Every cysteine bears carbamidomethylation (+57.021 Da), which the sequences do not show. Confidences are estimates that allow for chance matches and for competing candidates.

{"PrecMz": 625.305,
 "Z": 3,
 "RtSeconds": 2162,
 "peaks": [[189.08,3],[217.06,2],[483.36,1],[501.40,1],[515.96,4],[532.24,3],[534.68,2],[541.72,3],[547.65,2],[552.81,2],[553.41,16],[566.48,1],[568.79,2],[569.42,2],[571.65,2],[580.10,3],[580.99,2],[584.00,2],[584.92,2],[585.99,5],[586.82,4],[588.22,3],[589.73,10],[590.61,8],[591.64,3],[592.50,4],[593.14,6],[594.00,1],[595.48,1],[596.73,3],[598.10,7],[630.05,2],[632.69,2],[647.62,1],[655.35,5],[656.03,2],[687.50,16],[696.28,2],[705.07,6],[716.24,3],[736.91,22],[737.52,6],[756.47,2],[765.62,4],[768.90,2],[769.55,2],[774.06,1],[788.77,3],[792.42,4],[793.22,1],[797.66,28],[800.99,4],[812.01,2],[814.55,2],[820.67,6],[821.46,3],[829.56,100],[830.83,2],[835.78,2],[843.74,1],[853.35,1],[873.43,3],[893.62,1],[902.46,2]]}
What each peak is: y4 at 588.22 | y5 +K at 716.24 | y7 2+ +KW at 515.96 | y10 2+ +DVE at 687.50 | y11 2+ +V at 736.91 | y12 2+ +Q at 800.99 | y13 2+ +G at 829.56 | y13 3+ at 553.41 | b2 +SE at 217.06 | a2 at 189.08
Top hit: SEGQVDVEKWKFM[Oxidation]M[Oxidation]K
Assignment confidence: almost certain
Calculated mass: 1872.8750 Da
Matched intensity: 49%
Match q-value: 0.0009
Protein match: Ryanodine receptor 2 (Ryr2, E9Q401)
Measured neutral mass: 1872.893 Da
Order not shown by the fragments: S1-E2, D6-E8, K9-W10, F12-K15

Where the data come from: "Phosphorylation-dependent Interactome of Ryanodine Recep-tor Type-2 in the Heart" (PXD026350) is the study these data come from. Sampled organism(s): Mus musculus. Proteins were cut into peptides with trypsin. Fragmentation was carried out by CID, with LTQ Orbitrap Discovery as the instrument. Fragments were measured at unit resolution, so match them within 0.5 m/z.